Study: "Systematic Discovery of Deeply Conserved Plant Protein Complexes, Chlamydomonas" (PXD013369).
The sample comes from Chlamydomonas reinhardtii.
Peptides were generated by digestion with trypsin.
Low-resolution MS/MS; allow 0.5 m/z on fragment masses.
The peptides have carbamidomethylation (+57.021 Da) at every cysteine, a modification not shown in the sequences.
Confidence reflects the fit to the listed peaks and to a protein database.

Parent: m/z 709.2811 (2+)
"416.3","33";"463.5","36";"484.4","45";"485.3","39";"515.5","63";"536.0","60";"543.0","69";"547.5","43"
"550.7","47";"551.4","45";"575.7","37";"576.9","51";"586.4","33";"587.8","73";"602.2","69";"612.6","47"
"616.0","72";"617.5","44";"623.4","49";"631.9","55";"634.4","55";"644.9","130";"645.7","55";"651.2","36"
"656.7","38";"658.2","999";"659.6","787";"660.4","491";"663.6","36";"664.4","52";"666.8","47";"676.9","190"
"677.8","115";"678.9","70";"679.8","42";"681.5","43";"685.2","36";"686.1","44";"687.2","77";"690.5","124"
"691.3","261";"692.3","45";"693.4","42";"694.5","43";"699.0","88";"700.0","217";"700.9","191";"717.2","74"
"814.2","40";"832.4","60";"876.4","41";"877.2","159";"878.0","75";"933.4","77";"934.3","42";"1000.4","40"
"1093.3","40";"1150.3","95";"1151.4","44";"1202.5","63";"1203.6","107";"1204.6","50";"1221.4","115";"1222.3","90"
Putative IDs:
1. VPAGCTDYCCSK - 99%
Mods: only the fixed ones
Chemical formula: C56H88N16O21S3
Precursor error: +0.3 ppm
Explained intensity: 20%
Backbone bonds with an ion: 5 of 11
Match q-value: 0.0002
Explained peaks:
mz,ion
717.2,y5
1093.3,y8
1150.3,y9
575.7,y9²⁺
1221.4,y10
659.6,y11²⁺
814.2,y6-H2O
1151.4,y9 iso1
1222.3,y10 iso1